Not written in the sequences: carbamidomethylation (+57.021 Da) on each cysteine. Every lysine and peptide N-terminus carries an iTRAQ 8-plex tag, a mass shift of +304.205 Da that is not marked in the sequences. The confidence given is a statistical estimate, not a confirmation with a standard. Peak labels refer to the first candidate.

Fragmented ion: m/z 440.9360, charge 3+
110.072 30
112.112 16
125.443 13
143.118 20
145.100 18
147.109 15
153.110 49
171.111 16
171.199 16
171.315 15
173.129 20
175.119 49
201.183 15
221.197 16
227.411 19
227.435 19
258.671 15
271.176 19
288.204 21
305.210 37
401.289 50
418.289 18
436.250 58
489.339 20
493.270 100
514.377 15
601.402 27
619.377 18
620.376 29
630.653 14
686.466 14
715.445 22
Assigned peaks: 175.12 (y1); 288.20 (y2); 401.29 (y3); 514.38 (y4); 601.40 (y5); 715.45 (y6); 436.25 (b1); 493.27 (b2); 271.18 (y2-NH3); 143.12 (internal-GI-CO); 171.11 (internal-GI); 305.21 (tag ion)
Candidate: MGINSILLR
Confidence in the match: very high
Close rivals: none close
Mass error: -3.0 ppm | Explained intensity: 53%

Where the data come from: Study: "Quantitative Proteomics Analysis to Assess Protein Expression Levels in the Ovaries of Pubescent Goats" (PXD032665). Organism of origin: Capra hircus. Recorded for this sample: strain: Anhui white goat; material: ovary; itraq mix: prepubertal and pubertal ovaries. The protease used was trypsin. Note that the instrument was Q Exactive HF.